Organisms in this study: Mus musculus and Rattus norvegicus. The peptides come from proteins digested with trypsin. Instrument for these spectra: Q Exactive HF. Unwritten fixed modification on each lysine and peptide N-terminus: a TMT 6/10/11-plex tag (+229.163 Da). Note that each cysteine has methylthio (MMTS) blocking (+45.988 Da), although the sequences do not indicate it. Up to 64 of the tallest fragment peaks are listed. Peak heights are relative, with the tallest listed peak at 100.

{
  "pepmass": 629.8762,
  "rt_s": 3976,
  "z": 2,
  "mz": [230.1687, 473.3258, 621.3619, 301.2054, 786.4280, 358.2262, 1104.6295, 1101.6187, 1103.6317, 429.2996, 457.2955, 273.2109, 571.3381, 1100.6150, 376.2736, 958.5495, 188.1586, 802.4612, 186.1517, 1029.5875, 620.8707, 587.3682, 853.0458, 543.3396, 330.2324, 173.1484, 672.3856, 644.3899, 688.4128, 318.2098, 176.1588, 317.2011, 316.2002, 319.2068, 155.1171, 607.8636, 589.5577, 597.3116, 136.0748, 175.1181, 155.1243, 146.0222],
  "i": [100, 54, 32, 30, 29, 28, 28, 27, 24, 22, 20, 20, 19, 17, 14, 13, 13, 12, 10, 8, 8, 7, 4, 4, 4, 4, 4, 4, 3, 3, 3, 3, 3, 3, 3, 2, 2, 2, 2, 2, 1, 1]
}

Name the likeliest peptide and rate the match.
AGVNTNPK (0.99)

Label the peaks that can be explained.
230.17 = tag ion, 473.33 = y2, 621.36 = p-NH3 2+, 301.21 = b1, 786.43 = b6, 358.23 = b2, 429.30 = a3, 457.30 = b3, 273.21 = a1, 571.34 = b4, 376.27 = y1, 958.55 = y7, 802.46 = y5, 620.87 = p-H2O 2+, 587.37 = y3, 543.34 = a4, 330.23 = a2, 672.39 = b5, 644.39 = a5, 688.41 = y4

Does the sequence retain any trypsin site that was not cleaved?
The peptide contains none.

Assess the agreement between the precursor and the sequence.
Theoretical m/z 629.8796; mass error -5.4 ppm.

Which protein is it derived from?
Thioredoxin reductase 2, mitochondrial (Txnrd2, Q9Z0J5, Rattus norvegicus), residues 332 to 339.